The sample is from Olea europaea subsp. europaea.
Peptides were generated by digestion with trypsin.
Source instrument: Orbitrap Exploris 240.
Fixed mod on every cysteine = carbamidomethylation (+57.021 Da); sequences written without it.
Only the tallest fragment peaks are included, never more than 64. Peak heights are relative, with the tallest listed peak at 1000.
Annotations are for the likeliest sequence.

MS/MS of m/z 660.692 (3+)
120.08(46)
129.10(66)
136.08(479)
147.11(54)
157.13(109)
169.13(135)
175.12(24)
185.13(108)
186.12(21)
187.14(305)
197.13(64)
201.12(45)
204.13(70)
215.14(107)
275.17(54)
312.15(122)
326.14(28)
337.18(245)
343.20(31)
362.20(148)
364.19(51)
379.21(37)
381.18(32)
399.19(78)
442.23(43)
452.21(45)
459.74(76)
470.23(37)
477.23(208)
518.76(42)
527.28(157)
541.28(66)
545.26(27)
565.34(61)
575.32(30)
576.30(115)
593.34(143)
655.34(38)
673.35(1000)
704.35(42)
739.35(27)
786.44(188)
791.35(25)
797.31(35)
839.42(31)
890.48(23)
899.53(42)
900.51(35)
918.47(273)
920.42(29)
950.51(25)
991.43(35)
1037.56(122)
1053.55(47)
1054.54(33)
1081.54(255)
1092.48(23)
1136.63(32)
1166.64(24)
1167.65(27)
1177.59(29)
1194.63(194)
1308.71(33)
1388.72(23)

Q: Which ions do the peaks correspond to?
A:
- y1 +K, 147.11
- y2 +G, 204.13
- y3 +A, 275.17
- y4 +S, 362.20
- y5 +D, 477.23
- y6 +V, 576.30
- y7 +P, 673.35
- y7++, 337.18
- y8 +I, 786.44
- b2 +TL, 215.14
- b3 +Q, 343.20
- b5 +LH, 593.34
- b8 +PNN, 918.47
- b8++, 459.74
- b9 +Y, 1081.54
- b9++, 541.28
- b10 +L, 1194.63
- y1-H2O, 129.10
- y2-H2O, 186.12
- y7-H2O, 655.34
- b2-H2O, 197.13
- b5-H2O, 575.32
- b10-NH3, 1177.59
- a2, 187.14
- a5, 565.34
- a8, 890.48
- a9, 1053.55
- a10, 1166.64
- int PVD, 312.15
- int PNN, 326.14
- int QLH, 379.21
- int PVDS, 399.19
- int PVDSA, 470.23
- imm Y, 136.08
- a10 isotope, 1167.65

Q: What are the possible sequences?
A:
1. TLQLHPNNYLIPVDSAGK, probability 0.99

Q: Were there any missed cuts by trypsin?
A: No missed sites.

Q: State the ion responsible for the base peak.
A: The signal at m/z 673.35 corresponds to y7, namely the last 7 residues (PVDSAGK), charge 1+.

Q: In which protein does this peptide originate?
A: ASPARTIC PROTEASE IN GUARD CELL 1-like (OLEA9_A087094, A0A8S0S7R2), residues 425 to 442.